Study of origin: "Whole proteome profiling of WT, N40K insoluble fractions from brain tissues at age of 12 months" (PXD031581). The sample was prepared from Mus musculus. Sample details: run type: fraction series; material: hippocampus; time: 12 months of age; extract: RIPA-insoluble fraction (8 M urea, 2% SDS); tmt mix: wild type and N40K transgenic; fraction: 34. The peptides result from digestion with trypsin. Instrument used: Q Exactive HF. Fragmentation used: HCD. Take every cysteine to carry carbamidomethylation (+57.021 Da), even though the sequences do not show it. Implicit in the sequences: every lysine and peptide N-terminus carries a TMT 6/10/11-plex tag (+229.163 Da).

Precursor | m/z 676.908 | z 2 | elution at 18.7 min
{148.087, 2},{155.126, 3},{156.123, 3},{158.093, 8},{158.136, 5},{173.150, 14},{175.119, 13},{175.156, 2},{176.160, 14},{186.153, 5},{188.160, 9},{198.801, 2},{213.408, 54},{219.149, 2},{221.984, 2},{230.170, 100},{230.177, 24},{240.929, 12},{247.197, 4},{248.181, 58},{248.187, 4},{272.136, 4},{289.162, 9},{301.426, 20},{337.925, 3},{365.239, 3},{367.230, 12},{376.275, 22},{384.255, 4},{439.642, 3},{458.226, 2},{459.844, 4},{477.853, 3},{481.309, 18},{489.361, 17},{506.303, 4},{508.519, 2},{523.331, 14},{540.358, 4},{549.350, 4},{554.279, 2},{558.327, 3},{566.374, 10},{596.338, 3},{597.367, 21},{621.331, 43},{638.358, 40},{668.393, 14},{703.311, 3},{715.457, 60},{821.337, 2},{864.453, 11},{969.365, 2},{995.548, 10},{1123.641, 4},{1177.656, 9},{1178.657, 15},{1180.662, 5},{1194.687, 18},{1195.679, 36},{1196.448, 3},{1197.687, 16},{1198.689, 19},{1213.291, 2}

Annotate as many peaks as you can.
- intact tag, 230.17
- b1, 367.23
- y1, 376.28
- y2, 489.36
- b2-NH3, 506.30
- b2, 523.33
- b3-NH3, 621.33
- b3, 638.36
- precursor-NH3++, 668.39
- y4, 715.46
- b5, 864.45

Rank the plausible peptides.
  HRDPELK	highly likely